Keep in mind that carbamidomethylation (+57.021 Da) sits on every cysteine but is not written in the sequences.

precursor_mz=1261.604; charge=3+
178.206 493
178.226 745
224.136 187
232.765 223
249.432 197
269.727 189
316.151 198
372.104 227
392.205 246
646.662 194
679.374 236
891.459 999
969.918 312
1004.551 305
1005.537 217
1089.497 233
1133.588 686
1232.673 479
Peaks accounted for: y5 = 679.374, y7 = 891.459, y8 = 1004.551, y9 = 1133.588, y10 = 1232.673, b3 = 316.151
Rank 1: SLDMEK(+114.04)GVENDLSYQNIEEEIVELPDLDYLR
Est. probability: 60%
Competing matches: -

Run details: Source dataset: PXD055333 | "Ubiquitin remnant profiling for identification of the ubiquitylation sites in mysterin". The sample comes from Homo sapiens. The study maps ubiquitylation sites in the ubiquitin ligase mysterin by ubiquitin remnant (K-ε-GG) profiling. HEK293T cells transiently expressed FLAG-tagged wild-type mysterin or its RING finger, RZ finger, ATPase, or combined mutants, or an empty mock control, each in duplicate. The sample: strain: HEK293T; material: cells; genotype: mysterin RING finger and RZ finger mutant (H4014N/H4509A) overexpression; extract: K-ε-GG ubiquitin remnant peptide enrichment. Protein cleavage by trypsin. The instrument was Orbitrap Fusion Lumos, and the fragmentation method was HCD.